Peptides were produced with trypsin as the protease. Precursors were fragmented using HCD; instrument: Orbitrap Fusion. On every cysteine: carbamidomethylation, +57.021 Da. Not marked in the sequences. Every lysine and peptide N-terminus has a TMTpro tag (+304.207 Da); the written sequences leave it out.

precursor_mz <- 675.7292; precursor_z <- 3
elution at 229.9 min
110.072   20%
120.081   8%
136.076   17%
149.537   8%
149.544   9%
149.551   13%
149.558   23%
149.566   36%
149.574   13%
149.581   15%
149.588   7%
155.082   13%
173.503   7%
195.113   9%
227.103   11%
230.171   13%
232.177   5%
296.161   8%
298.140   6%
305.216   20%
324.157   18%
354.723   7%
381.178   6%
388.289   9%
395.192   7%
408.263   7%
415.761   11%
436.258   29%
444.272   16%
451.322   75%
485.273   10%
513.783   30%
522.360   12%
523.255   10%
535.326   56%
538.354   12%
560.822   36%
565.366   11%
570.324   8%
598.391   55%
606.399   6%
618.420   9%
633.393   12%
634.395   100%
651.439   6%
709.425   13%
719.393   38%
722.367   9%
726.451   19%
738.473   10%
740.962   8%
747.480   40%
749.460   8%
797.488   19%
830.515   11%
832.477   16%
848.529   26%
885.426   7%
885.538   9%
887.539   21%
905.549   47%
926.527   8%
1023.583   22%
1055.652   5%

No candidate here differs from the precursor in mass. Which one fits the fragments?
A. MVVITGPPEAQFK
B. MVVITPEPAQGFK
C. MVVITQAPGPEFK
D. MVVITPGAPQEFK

MVVITGPPEAQFK, listed as A.

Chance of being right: 0.99
Peak labels: {"imm(F)": 120.081, "internal GP": 155.082, "internal PP": 195.113, "internal PE": 227.103, "internal PEA": 298.140, "cleaved tag": 305.216, "internal PPE": 324.157, "internal GPPE": 381.178, "internal PPEA": 395.192, "a1": 408.263, "b1": 436.258, "y1": 451.322, "internal PPEAQ": 523.255, "b2": 535.326, "y7(2+)": 560.822, "y2": 598.391, "a3": 606.399, "b3": 634.395, "y3-17": 709.425, "y3": 726.451, "b4": 747.480, "y4": 797.488, "b5-18": 830.515, "b5": 848.529, "b6-18": 887.539, "b6": 905.549, "y5": 926.527, "y6": 1023.583}